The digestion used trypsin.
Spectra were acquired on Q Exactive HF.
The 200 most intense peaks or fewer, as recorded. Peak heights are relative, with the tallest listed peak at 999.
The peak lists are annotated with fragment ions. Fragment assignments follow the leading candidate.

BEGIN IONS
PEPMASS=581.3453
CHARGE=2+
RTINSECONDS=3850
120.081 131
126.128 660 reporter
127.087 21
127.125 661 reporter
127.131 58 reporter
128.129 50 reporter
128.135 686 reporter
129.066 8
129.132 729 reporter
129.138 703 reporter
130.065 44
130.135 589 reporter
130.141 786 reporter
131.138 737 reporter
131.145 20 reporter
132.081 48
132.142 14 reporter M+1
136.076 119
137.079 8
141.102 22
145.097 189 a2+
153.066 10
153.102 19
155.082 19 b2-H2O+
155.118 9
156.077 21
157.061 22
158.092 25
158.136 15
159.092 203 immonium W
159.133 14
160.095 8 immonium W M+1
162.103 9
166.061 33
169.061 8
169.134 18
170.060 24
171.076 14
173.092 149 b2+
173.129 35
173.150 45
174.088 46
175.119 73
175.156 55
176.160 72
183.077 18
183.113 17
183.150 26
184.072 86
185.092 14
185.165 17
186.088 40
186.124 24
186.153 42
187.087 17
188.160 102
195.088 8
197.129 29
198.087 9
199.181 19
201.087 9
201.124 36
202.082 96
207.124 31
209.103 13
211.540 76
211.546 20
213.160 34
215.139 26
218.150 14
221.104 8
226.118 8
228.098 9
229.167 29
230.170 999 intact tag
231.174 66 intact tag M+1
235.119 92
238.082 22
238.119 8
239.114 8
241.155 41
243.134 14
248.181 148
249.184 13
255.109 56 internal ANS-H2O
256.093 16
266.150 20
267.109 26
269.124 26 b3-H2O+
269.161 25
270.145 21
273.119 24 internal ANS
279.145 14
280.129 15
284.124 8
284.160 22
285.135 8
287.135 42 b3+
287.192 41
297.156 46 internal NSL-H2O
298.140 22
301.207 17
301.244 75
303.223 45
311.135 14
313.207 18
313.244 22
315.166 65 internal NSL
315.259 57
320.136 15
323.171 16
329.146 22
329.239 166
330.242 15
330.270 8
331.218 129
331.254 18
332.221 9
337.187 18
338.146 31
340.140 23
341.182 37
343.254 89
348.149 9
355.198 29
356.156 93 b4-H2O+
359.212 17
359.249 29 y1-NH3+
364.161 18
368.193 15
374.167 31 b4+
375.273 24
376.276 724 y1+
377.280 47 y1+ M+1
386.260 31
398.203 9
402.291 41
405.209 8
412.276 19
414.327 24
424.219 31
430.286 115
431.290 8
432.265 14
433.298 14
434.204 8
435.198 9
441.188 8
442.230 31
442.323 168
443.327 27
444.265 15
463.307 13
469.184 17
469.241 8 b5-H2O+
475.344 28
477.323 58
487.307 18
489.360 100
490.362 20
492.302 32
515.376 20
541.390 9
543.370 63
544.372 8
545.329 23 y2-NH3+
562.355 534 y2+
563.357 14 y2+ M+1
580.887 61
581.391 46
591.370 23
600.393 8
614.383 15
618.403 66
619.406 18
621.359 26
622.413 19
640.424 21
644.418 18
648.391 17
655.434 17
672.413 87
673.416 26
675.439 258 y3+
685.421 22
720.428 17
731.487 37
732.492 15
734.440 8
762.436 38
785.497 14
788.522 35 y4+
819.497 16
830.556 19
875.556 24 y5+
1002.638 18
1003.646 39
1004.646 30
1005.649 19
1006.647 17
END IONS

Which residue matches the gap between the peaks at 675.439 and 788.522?
Spacing 113.083 -> leucine or isoleucine (L/I), residue mass 113.084.

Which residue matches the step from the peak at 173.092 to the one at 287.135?
Difference 114.043, in line with asparagine (N) (residue mass 114.043).

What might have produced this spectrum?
{"TANSLLWK(tmt)": "almost certain, 99%"}

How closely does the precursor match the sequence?
The calculated m/z comes out at 581.3451, for an error of +0.3 ppm.

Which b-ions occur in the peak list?
b2, b3 and b4.

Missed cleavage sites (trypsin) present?
None.

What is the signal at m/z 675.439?
At m/z 675.439 the ion is y3+, which denotes the last 3 residues (LWK), charge 1+.